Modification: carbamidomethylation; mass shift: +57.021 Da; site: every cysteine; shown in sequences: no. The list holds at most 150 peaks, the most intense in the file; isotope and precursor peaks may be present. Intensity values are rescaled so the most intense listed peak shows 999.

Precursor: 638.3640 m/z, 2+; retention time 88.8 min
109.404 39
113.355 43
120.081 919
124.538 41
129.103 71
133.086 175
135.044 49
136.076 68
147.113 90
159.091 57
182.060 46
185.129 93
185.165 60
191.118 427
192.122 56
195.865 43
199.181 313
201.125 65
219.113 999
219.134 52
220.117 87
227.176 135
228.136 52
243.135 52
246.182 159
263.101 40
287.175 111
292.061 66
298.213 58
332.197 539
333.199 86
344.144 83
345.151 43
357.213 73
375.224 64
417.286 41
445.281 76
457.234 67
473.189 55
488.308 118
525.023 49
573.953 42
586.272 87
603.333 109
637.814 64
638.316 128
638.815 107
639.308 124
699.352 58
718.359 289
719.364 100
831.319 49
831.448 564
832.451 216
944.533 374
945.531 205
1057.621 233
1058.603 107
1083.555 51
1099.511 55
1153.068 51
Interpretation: FALLIDDLEVK
Confidence: near certain
Also possible: -
Chemical formula: C60H98N12O18
Monoisotopic mass: 1274.7122 Da
Precursor error: +1.0 ppm
Backbone bonds with an ion: 9 of 10
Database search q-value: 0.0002
Order not shown by the fragments: F1-A2
Peaks accounted for: 219.113 is b2, 120.081 is F immonium, 831.448 is y7, 332.197 is b3, 191.118 is a2, 944.533 is y8, 199.181 is int. LL-CO, 718.359 is y6, 1057.621 is y9, 832.451 is y7 13C, 945.531 is y8 13C, 246.182 is y2, 227.176 is int. LL, 488.308 is y4, 603.333 is y5, 719.364 is y6 13C, 185.129 is int. AL, 147.113 is y1, 220.117 is b2 13C, 333.199 is b3 13C, 344.144 is int. IDD, 445.281 is b4, 357.213 is y3-H2O, 129.103 is y1-H2O, 375.224 is y3, 298.213 is int. ALL, 192.122 is a2 13C, 473.189 is int. DDLE, 243.135 is int. LE, 417.286 is a4

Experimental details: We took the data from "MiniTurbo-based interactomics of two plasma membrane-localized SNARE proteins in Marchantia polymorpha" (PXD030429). Source species: Marchantia polymorpha. The digesting enzyme was trypsin. MS instrument: Q Exactive | fragmentation: HCD.